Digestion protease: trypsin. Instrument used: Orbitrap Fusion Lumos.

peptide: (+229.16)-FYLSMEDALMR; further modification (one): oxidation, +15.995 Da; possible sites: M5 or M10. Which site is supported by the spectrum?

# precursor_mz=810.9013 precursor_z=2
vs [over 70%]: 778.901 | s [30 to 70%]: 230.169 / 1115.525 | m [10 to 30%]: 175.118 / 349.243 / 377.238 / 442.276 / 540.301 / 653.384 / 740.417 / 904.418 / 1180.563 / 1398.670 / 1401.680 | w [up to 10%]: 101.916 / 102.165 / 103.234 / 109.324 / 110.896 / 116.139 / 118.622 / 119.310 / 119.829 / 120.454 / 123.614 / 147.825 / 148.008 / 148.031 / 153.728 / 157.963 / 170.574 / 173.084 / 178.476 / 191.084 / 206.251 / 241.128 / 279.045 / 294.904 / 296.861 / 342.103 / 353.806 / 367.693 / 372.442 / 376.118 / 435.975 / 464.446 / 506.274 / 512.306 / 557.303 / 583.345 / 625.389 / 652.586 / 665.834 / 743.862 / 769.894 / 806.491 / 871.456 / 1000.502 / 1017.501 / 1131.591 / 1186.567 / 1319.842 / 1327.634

The modification lies on M10, hence (+229.16)-FYLSMEDALM(+15.99)R. The evidence from b5 at 871.456, b7 at 1115.525 and b8 at 1186.567 fits M10 and not M5.

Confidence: secure
Fragment ions: 175.118 [y1] | 230.169 [intact tag] | 349.243 [a1] | 376.118 [internal MED] | 377.238 [b1] | 442.276 [y4-CH4SO] | 506.274 [y4] | 512.306 [a2] | 540.301 [b2] | 557.303 [y5-CH4SO] | 625.389 [a3] | 653.384 [b3] | 740.417 [b4] | 778.901 [p-CH4SO²⁺] | 871.456 [b5] | 904.418 [y8-CH4SO] | 1000.502 [b6] | 1017.501 [y9-CH4SO] | 1115.525 [b7] | 1180.563 [y10-CH4SO] | 1186.567 [b8]